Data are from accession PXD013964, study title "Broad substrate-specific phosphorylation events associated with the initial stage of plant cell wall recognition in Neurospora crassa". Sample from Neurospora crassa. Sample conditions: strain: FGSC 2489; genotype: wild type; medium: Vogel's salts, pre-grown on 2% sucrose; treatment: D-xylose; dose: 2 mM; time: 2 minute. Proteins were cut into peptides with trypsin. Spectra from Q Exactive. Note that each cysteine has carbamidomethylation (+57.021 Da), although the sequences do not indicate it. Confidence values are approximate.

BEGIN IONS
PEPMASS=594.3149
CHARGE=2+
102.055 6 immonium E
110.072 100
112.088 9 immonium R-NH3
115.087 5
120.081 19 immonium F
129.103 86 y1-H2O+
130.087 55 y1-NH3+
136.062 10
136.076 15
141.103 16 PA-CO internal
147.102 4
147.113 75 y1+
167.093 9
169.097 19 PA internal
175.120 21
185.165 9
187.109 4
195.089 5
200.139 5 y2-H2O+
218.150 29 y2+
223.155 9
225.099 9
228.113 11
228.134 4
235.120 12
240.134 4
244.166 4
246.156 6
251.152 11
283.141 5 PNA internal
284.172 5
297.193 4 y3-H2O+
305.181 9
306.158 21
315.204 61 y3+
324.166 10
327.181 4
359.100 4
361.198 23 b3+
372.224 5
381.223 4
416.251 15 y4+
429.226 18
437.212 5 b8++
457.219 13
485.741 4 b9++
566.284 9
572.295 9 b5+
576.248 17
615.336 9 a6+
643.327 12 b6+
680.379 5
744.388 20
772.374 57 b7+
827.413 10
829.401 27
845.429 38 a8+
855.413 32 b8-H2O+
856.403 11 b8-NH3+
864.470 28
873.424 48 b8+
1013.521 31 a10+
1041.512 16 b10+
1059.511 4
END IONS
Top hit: FGRPNAETPAK, probability 99%
Mods: none
Calculated monoisotopic mass: 1186.6095 Da
Cleavages seen: 7 of 10
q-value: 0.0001
Order not fixed by the main ion series: F1-R3, P4-N5